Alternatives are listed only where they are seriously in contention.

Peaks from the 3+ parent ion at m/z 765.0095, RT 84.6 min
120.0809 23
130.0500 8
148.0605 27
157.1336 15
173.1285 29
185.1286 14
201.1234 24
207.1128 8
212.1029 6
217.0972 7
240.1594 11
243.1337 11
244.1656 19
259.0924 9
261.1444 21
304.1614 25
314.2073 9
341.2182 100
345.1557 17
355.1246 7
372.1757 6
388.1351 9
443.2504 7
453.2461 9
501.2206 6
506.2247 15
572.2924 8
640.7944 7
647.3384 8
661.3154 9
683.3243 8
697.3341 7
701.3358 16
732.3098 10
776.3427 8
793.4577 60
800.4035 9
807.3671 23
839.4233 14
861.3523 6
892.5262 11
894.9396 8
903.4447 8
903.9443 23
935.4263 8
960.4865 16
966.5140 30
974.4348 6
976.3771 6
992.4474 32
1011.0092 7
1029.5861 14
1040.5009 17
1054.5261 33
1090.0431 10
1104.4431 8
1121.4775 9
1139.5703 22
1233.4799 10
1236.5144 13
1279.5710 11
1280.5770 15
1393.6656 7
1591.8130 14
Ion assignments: y_1 +E (148.0605); y_2 +L (261.1444); y_5 +RTE (647.3384); y_6 +C(cam) (807.3671); y_7 +Q (935.4263); y_8 +G (992.4474); y_10 +DE (1236.5144); b_2 +SL (201.1234); b_3 +I (314.2073); b_4 +E (443.2504); b_5 +E (572.2924); b_6 +E (701.3358); b_7 +V (800.4035); y_1-18 (130.0500); y_2-18 (243.1337); y_3-18 (372.1757); y_8-18 (974.4348); b_6-18 (683.3243); a_2 (173.1285); EEE internal (388.1351); IEEE internal (501.2206)
Peptide: SLIEEEVEQDEGQC(cam)RTELE
Reliability: high, 99%
Modified residues: carbamidomethylation on C14
Mass error: +0.1 ppm
Bond coverage: 13 of 18
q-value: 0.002
Protein's organism: Saccharomyces cerevisiae
Observed mass: 2292.007 Da
Termini: one end was not made by the enzyme
Residues the ladder does not order: S1-L2, E8-Q9, D10-E11, R15-E17

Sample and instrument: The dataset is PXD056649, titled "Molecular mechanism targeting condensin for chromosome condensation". The sample was obtained from Saccharomyces cerevisiae. Peptides were generated by digestion with trypsin. Instrument of acquisition: Orbitrap Fusion Lumos.